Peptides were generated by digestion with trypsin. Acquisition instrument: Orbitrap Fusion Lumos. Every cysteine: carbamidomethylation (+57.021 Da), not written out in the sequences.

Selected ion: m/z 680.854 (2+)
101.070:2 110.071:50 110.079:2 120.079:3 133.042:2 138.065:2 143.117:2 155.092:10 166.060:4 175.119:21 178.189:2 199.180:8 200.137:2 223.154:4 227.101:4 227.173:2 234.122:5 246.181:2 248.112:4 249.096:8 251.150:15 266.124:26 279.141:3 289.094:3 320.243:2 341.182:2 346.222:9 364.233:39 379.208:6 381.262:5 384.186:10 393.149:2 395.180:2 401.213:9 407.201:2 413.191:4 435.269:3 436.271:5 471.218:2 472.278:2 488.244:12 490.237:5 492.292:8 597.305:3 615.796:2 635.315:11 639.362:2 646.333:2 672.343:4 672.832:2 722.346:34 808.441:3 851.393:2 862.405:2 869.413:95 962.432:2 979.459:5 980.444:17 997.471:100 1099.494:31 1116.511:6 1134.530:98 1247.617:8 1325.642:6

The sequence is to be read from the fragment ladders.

Precursor at m/z 680.854 and 2+, hence neutral mass 1359.693 Da.

y ladder (C-terminus first), start = water + proton (19.018):
y1 175.119: +156.101 = R
y3 401.213: +226.094 = possibly E + P
y4 488.244: +87.031 = S
y5 635.315: +147.071 = F
y6 722.346: +87.031 = S
y7 869.413: +147.067 = F
y8 997.471: +128.058 = Q
y9 1134.530: +137.059 = H
y10 1247.617: +113.087 = L/I
The gap from the last y ion to the whole peptide (MH+) is 113.08, which corresponds to L/I

b ions in order from the N-terminus, measured from a proton (1.007):
b2 227.173: +226.166 = a mass that would fit L/I + L/I
b3 364.233: +137.060 = H
b4 492.292: +128.059 = Q
b5 639.362: +147.070 = F

Together the steps give LLHQFSFS<gap 226.094>R, with each open stretch written as its mass. Read L as L or I.

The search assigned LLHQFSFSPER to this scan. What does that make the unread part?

PE weighs 226.095, for the gap of 226.094.
The whole peptide comes to 1359.694 Da, against 1359.693 measured.

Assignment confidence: 99%
Assigned peaks: imm(Q) at 101.070; imm(H) at 110.071; imm(F) at 120.079; y1 at 175.119; a2 at 199.180; int LH-CO at 223.154; int PE at 227.101; b2 at 227.173; int LH at 251.150; int HQ at 266.124; b3-H2O at 346.222; b3 at 364.233; int LHQ at 379.208; y3-NH3 at 384.186; y3 at 401.213; int HQF at 413.191; y4-NH3 at 471.218; y4 at 488.244; y8-H2O²⁺ at 490.237; b4 at 492.292; y10-NH3²⁺ at 615.796; y5 at 635.315; b5 at 639.362; parent-NH3²⁺ at 672.343; y6 at 722.346; y7 at 869.413; y8-H2O at 979.459; y8-NH3 at 980.444; y8 at 997.471; y9-H2O at 1116.511; y9 at 1134.530; y10 at 1247.617